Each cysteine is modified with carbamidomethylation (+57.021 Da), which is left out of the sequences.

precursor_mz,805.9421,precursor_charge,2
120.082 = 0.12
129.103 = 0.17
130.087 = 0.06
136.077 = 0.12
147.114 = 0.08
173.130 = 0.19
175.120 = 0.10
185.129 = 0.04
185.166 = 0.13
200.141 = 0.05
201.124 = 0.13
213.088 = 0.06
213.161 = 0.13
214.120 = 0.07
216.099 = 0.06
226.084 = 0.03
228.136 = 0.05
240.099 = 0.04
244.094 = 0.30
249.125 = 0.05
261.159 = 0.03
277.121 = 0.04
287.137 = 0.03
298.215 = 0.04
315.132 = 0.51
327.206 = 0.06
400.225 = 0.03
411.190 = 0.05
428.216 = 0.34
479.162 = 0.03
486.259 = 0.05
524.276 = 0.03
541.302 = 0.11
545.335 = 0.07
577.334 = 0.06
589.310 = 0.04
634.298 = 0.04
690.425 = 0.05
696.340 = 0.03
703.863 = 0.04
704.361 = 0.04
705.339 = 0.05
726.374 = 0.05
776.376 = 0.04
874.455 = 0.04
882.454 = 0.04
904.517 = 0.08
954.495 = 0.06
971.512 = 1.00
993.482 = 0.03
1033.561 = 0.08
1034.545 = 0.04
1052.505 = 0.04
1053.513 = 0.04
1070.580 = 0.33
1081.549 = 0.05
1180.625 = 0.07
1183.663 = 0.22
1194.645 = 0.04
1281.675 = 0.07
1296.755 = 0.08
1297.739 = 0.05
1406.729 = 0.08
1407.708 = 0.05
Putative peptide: NEALIVPGYTHLQR
Estimated confidence: secure
Formula: C72H115N21O21; Calculated monoisotopic mass: 1609.8576 Da; Bonds covered: 7 of 13; Observed mass: 1609.870 Da
Annotated peaks:
- 136.077: immonium Y
- 175.120: y1
- 185.129: AL internal
- 185.166: IV-28 internal
- 213.161: IV internal
- 216.099: a2
- 226.084: b2-18
- 244.094: b2
- 287.137: a3
- 298.215: ALI internal
- 315.132: b3
- 411.190: b4-17
- 428.216: b4
- 486.259: y8^2
- 524.276: b5-17
- 541.302: b5
- 589.310: b11-18^2
- 874.455: y7
- 971.512: y8
- 1070.580: y9
- 1183.663: y10
- 1296.755: y11

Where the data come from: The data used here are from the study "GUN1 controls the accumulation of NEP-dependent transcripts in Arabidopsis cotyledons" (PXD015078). Sample origin: Arabidopsis thaliana. Sample conditions: strain: Col-0; genotype: wild type; material: seedlings (cotyledons); treatment: lincomycin; time: 6 days after sowing; extract: soluble protein fraction. The digesting enzyme was trypsin. The spectra were recorded on Q Exactive.